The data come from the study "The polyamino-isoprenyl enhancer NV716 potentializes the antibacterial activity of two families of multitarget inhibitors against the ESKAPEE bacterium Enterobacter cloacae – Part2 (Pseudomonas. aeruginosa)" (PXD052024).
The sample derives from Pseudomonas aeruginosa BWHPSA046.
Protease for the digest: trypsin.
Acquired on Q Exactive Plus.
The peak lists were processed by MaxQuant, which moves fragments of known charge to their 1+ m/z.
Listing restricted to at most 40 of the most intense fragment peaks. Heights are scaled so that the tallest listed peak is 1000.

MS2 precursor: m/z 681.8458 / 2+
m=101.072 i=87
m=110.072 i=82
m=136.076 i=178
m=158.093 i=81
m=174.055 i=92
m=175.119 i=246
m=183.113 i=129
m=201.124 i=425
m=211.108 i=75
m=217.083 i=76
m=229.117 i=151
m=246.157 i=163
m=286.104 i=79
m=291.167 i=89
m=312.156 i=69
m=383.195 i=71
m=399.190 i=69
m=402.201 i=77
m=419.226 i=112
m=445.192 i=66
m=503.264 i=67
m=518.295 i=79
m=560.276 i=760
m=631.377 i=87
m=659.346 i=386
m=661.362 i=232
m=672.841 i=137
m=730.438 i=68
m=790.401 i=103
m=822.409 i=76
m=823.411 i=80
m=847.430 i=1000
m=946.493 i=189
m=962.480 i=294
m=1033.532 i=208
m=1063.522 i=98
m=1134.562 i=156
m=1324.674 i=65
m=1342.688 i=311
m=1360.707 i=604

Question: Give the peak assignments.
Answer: y1 +R (175.119); y7 (661.362); y8 +E (790.401); y9 +G (847.430); y10 +V (946.493); y11 +S (1033.532); b2 +LS (201.124); y1-NH3 (158.093); b2-H2O (183.113); b3-H2O (312.156); b4-H2O (399.190); p-H2O++ (672.841)

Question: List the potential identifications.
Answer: LSESVGETGAAVSR
Confidence: 99%
Close rivals: none

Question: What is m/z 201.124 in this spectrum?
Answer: At m/z 201.124 the ion is b2, which denotes the first 2 residues (LS), charge 1+.

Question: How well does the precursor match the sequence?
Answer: Referenced to the computed m/z of 681.8466, the error is -1.2 ppm.

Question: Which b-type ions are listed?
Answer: b2.

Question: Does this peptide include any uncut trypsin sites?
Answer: It has none.